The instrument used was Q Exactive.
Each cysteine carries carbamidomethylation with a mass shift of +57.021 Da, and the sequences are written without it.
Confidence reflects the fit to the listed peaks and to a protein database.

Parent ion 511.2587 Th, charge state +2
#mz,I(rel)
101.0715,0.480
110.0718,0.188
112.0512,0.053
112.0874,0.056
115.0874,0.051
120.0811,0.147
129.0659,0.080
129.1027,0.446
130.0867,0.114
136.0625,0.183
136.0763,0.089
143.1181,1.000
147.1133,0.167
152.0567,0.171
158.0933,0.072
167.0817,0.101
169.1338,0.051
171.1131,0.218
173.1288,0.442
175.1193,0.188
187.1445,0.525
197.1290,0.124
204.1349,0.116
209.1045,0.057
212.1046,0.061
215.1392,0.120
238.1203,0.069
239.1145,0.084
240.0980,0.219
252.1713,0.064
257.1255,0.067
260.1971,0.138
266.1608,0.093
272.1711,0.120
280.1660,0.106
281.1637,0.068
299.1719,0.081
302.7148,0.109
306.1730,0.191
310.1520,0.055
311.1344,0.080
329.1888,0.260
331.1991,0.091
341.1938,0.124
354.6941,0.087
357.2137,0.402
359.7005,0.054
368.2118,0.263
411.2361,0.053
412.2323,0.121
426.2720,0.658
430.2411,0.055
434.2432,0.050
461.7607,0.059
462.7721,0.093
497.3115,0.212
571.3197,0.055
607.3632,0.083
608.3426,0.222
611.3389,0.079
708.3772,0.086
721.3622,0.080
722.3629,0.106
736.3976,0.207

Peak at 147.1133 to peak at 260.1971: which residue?
Gap: 113.0838 | Match: leucine or isoleucine (L/I) | Residue mass: 113.0841

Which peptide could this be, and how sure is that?
GLQQAPS(ph)LK (confidence 99%)

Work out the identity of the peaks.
{"143.12": "a2", "426.27": "y4-H3PO4", "101.07": "imm. Q", "129.10": "y1-H2O", "171.11": "b2", "497.31": "y5-H3PO4", "147.11": "y1", "260.20": "y2", "130.09": "y1-NH3", "299.17": "b3", "281.16": "b3-H2O"}

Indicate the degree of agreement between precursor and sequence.
The theoretical value, m/z 511.2575, yields a relative error of +2.3 ppm.

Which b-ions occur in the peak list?
b2 and b3.